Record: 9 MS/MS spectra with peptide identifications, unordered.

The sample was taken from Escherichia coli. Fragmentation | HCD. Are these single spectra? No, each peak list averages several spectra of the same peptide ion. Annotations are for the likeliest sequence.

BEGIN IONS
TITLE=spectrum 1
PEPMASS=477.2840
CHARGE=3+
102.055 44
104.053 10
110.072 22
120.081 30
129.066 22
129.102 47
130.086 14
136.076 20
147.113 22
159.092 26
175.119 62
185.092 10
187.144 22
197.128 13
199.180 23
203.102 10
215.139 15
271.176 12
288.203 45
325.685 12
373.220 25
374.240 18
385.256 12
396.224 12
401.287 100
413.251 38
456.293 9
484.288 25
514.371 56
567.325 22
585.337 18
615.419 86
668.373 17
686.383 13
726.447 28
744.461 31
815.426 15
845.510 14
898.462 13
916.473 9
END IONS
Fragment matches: imm(E) (102.055), y1 (175.119), int TT-H2O (185.092), int TL-CO (187.144), int TL-H2O (197.128), int TT (203.102), int TL (215.139), y2-NH3 (271.176), y2 (288.203), a4 (385.256), b4-NH3 (396.224), y3 (401.287), b4 (413.251), a5 (456.293), b5 (484.288), y4 (514.371), b6-H2O (567.325), b6 (585.337), y5 (615.419), b7-H2O (668.373), b7 (686.383), y6-H2O (726.447), y6 (744.461), b8 (815.426), y7 (845.510), b9-H2O (898.462), b9 (916.473)
Candidate: KGNIATTETLLIR
Match confidence: near certain, 99%
Species: Escherichia coli

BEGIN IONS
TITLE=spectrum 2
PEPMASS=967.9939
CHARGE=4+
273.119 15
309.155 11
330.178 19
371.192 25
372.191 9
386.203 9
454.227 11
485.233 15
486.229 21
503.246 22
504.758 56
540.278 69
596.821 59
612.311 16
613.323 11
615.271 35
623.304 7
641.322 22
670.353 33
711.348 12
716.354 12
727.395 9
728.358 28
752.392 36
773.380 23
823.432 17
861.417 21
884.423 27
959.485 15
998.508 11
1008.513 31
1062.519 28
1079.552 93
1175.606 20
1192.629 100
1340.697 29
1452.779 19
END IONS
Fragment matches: int SGQ (273.119), int QEL (371.192), int VSGQ (372.191), int SGQI (386.203), int PQDI (454.227), y4-H2O (485.233), y4-NH3 (486.229), y4 (503.246), int PAASWV (612.311), int PAASWV M+1 (613.323), y6-H2O (641.322), y7 (716.354), b7 (752.392), y8 (773.380), b8 (823.432), y10 (959.485), b10 (1008.513), b11-NH3 (1062.519), b11 (1079.552), b12-NH3 (1175.606), b12 (1192.629), b14 (1452.779)
Candidate: LGQPQDIANAALFLC(cam)SPAASWVSGQILTVSGGGVQELN
Match confidence: very likely, 90%
Species: Escherichia coli

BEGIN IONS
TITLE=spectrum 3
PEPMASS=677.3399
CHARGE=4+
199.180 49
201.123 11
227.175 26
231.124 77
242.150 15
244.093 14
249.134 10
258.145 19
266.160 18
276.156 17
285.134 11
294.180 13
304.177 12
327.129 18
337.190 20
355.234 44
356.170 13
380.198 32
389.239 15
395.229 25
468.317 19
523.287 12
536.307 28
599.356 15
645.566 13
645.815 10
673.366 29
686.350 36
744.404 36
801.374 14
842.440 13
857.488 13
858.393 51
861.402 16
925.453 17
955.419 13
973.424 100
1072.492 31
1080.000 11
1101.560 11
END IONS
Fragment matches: b2-NH3 (249.134), y2-H2O (258.145), b2 (266.160), y2 (276.156), int AIVA (355.234), int AHF (356.170), y3 (389.239), y4 (536.307), y5 (673.366), y6 (744.404), y7 (857.488), y9 (1101.560)
Candidate: KHAIVAITEHMC(cam)DVDELAHFIEK
Match confidence: very likely, 90%
Species: Escherichia coli

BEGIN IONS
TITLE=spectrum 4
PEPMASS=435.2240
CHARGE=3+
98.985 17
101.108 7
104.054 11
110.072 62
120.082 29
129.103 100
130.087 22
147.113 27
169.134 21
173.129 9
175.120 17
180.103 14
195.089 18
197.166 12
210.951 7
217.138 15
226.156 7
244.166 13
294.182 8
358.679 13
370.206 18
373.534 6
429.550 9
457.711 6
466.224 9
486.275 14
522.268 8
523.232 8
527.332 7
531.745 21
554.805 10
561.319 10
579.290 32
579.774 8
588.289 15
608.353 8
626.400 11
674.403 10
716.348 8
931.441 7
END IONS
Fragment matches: a1 (101.108), imm(M) (104.054), imm(H) (110.072), imm(F) (120.082), y1-H2O (129.103), y1-NH3 (130.087), y1 (147.113), int HG (195.089), y2 (294.182), y7²⁺ (358.679), precursor-NH3³⁺ (429.550), y9-NH3²⁺ (457.711), y9²⁺ (466.224), y5 (522.268), y10-NH3²⁺ (523.232), y10²⁺ (531.745), y6 (579.290), y11-NH3²⁺ (579.774), y11²⁺ (588.289), y7 (716.348), y9 (931.441)
Candidate: KLMTNHGGGNFK
Match confidence: near certain, 99%
Species: Escherichia coli

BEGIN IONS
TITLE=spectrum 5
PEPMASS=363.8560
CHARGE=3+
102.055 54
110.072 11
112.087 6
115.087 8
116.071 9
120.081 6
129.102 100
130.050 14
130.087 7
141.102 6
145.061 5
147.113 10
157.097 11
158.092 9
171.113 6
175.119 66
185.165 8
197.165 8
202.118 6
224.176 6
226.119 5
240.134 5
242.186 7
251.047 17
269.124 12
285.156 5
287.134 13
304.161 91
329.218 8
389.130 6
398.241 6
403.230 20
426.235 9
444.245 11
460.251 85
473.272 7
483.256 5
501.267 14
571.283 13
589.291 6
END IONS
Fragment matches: imm(E) (102.055), imm(R-NH3) (112.087), int GV-CO (129.102), int GV (157.097), y1-NH3 (158.092), y1 (175.119), y3²⁺ (202.118), b2-H2O (224.176), b2 (242.186), y2-NH3 (287.134), y2 (304.161), b3 (329.218), int SN(deam)GE (389.130), y3 (403.230), b4-H2O (426.235), b4 (444.245), y4 (460.251), a5 (473.272), b5-H2O (483.256), b5 (501.267), y5-H2O (571.283), y5 (589.291)
Candidate: KISN(deam)GEGVER
Match confidence: near certain, 99%
Species: Escherichia coli

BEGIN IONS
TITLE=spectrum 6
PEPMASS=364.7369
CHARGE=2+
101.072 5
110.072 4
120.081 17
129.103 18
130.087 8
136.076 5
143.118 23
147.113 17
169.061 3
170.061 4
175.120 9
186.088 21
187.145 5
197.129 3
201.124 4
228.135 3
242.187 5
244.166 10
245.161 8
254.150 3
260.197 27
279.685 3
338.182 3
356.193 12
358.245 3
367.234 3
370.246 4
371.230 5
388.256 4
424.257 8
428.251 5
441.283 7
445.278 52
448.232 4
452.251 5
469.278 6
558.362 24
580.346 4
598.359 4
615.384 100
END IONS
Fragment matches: imm(Q) (101.072), y1-H2O (129.103), y1-NH3 (130.087), a2 (143.118), y1 (147.113), int GQ (186.088), int GIG (228.135), y2-H2O (242.187), y2 (260.197), y5²⁺ (279.685), int GIGQ (356.193), y3-H2O (370.246), y3-NH3 (371.230), y3 (388.256), y4-NH3 (428.251), a5 (441.283), y4 (445.278), b5-NH3 (452.251), b5 (469.278), y5 (558.362), y6-NH3 (598.359), y6 (615.384)
Candidate: LGIGQLK
Match confidence: near certain, 99%
Species: Escherichia coli

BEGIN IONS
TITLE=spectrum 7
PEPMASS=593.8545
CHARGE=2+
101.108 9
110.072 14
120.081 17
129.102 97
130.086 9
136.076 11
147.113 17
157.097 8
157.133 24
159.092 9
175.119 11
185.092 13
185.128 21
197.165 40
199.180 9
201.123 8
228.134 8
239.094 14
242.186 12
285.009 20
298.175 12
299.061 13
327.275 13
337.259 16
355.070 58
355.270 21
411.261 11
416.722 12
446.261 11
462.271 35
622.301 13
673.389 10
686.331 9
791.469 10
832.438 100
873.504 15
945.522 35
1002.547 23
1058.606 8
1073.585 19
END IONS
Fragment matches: a1 (101.108), imm(F) (120.081), y1-H2O (129.102), y1-NH3 (130.086), y1 (147.113), y2-NH3 (201.123), b2 (242.186), a3 (327.275), b3-H2O (337.259), b3 (355.270), y7²⁺ (416.722), y4 (462.271), y5 (622.301), int PLC(cam)PFA (686.331), y7 (832.438), y8 (945.522), y9 (1058.606)
Candidate: KIIPLC(cam)PFAK
Match confidence: near certain, 99%
Species: Escherichia coli

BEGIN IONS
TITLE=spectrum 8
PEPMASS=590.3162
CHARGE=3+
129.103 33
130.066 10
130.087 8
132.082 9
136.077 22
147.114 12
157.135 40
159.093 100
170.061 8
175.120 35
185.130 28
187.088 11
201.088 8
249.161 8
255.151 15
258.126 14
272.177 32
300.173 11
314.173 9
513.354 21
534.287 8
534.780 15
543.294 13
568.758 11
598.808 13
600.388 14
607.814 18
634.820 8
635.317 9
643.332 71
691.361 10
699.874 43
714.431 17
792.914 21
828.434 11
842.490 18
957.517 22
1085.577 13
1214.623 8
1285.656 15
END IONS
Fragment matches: a2 (157.135), imm(W) (159.093), y1 (175.120), b2 (185.130), int AE (201.088), int AW (258.126), int WL-CO (272.177), int WL (300.173), int LAE (314.173), y4 (513.354), y9-H2O²⁺ (534.287), y9-NH3²⁺ (534.780), y9²⁺ (543.294), y10-H2O²⁺ (598.808), y5 (600.388), y10²⁺ (607.814), y11-NH3²⁺ (634.820), y11-NH3²⁺ M+1 (635.317), y11²⁺ (643.332), y12-NH3²⁺ (691.361), y12²⁺ (699.874), y6 (714.431), y13²⁺ (792.914), y14²⁺ (828.434), y7 (842.490), y8 (957.517), y9 (1085.577), y10 (1214.623), y11 (1285.656)
Candidate: LAWLAEQDQNSPIKR
Match confidence: near certain, 99%
Species: Escherichia coli

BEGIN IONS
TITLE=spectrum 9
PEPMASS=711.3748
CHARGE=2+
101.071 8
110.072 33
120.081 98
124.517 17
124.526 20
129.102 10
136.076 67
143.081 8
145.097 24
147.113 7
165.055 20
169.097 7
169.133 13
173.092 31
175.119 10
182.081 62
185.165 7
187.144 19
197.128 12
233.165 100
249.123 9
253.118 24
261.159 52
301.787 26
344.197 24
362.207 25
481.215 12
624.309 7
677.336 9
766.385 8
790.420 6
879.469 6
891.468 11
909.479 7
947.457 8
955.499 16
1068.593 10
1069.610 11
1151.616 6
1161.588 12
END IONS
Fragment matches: imm(H) (110.072), imm(F) (120.081), imm(Y) (136.076), int TA-CO (145.097), int TA (173.092), y1 (182.081), a2 (233.165), int FT (249.123), y2 (253.118), b2 (261.159), b3-H2O (344.197), b3 (362.207), y9 (947.457), b9 (955.499), b11-H2O (1151.616), y11 (1161.588)
Candidate: LFTLNTGHAITAY
Match confidence: near certain, 99%
Species: Escherichia coli